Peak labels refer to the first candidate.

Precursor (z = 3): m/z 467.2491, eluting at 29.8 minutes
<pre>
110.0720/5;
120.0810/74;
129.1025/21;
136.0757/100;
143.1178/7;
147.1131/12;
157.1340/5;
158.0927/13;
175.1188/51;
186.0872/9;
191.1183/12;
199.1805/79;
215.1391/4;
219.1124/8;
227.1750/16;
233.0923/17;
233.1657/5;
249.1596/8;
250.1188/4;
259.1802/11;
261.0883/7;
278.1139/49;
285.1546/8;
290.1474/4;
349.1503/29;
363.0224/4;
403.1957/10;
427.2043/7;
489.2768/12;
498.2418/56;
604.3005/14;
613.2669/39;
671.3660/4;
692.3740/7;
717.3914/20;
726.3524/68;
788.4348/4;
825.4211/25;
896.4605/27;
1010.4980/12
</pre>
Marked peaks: Y immonium = 136.0757; a2 = 199.1805; y6 = 726.3524; y4 = 498.2418; y1 = 175.1188; internal-YN = 278.1139; y5 = 613.2669; internal-YNA = 349.1503; y8 = 896.4605; y7 = 825.4211; b2 = 227.1750; y1-NH3 = 158.0927; y9 = 1010.4980; internal-NA = 186.0872; internal-NAV = 285.1546; y3 = 427.2043; H immonium = 110.0720; internal-YN-CO = 250.1188; y2 = 290.1474
ID: IIYNAVLDAHDR (99%)
Calculated mass: 1398.7256 Da; Backbone bonds with an ion: 10 of 11; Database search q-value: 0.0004; Protein: Xaa-Pro dipeptidase (LMXM_34_2350, E9B6B5); Location: 294-305; Protein's organism: Leishmania mexicana; Precursor neutral mass: 1398.725 Da

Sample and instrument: The material is from Leishmania mexicana MHOM/GT/2001/U1103. Recorded for this sample: run type: fraction series; time: promastigote stage; material: deflagellated cell bodies; extract: detergent-soluble (1% octylglucoside supernatant); fraction: gel slice 3. Protease used: trypsin. Spectra were acquired on Q Exactive.